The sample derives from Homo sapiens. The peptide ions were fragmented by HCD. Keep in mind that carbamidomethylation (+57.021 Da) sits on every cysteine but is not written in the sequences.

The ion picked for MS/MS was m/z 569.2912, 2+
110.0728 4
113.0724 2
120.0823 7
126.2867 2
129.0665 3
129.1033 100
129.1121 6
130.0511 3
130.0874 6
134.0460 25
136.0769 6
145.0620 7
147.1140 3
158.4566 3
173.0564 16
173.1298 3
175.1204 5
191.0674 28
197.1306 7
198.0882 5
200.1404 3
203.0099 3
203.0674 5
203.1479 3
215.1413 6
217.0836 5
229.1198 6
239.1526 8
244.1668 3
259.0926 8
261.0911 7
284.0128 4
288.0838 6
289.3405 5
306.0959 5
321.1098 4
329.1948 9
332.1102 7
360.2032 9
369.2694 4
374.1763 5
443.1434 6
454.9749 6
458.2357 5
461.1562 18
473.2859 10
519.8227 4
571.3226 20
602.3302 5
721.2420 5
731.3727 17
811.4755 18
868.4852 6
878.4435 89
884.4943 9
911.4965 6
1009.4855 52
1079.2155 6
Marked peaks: 175.1204 is y1, 360.2032 is y3, 473.2859 is y4, 602.3302 is y5, 731.3727 is y6, 878.4435 is y7, 1009.4855 is y8, 120.0823 is imm F
Suggested sequence: KMFEELGQR
Confidence: high, 99%
Close rivals: none found
PTMs: none; Theoretical neutral mass: 1136.5648 Da; Intensity explained: 30%; Source protein: Heat shock protein 105 kDa (HSPH1, Q92598); Position in protein: 714-722; Organism: Homo sapiens; Observed mass: 1136.568 Da